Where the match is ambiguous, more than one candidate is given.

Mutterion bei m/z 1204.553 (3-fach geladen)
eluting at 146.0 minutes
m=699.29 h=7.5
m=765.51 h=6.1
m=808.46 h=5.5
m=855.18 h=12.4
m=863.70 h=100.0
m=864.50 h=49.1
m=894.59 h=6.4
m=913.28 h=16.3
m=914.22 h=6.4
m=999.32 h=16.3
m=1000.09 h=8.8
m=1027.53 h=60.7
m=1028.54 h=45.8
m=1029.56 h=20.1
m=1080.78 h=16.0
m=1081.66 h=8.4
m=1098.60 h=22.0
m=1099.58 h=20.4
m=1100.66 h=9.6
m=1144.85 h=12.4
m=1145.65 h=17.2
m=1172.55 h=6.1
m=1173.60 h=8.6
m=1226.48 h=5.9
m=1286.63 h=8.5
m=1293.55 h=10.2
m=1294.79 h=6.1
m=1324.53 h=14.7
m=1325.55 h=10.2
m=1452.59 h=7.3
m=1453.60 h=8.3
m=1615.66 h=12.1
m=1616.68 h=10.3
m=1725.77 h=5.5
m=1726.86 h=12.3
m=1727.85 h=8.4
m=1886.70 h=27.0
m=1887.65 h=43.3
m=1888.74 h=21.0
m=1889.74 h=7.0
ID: [+229.1629]-S[+79.9663]PVDESGDEVQYGDVPVENGMAPFFEMK[+229.1629] (0.55) / [+229.1629]-SPVDES[+79.9663]GDEVQYGDVPVENGMAPFFEMK[+229.1629] (0.30)
Positional isomers that this scan does not fully resolve.
Protein match: Palladin (PALLD, Q8WX93) | Precursor neutral mass: 3610.637 Da
Peak labels under the best match: y6+ (1027.53), y7+ (1098.60), y9+ (1286.63), y13+ (1725.77), y13++ (863.70), y14++ (913.28), y16++ (999.32), y17++ (1080.78), y18++ (1144.85), b10+ (1324.53), b11+ (1452.59), b12+ (1615.66), b12++ (808.46), b14++ (894.59), b15+ (1886.70), b22++ (1293.55), b10-H3PO4+ (1226.48), y6+ isotope (1028.54), b10+ isotope (1325.55), b12+ isotope (1616.68)

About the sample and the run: Sample organism: Homo sapiens. The peptides result from digestion with trypsin. Setup: Orbitrap Fusion Lumos, CID. Fragment tolerance: 0.5 m/z.